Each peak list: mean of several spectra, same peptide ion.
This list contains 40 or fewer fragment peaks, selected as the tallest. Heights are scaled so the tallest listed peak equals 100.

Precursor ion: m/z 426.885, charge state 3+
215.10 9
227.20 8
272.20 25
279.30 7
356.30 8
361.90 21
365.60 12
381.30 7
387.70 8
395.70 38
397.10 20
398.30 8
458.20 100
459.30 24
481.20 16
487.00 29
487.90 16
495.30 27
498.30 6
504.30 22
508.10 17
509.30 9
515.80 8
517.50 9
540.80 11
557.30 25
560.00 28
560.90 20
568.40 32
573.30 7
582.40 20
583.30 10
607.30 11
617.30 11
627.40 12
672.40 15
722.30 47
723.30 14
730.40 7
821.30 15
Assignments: 272.20 [y2], 279.30 [y4^2], 361.90 [b6^2], 458.20 [y3], 459.30 [y3 13C], 495.30 [b8-H2O^2], 504.30 [b8^2], 508.10 [b4], 557.30 [y4], 607.30 [b5], 672.40 [y5], 722.30 [b6], 723.30 [b6 13C], 821.30 [b7]
First choice: HPLC[Carbamidomethyl]VDVWPR
Confidence in the match: 99%
Could also be: -
Modified residues: carbamidomethylation on C4 | Chemical formula: C58H87N17O14S | Calculated mass: 1277.6339 Da | Matched intensity: 50% | Cleavages seen: 5 of 9 | Protein: Bifunctional uridylyltransferase/uridylyl-removing enzyme (glnD, P27249) | Position in protein: 491-500

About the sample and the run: organism=Escherichia coli. These are CID spectra. The fragment scans are low resolution (about ±0.5 m/z).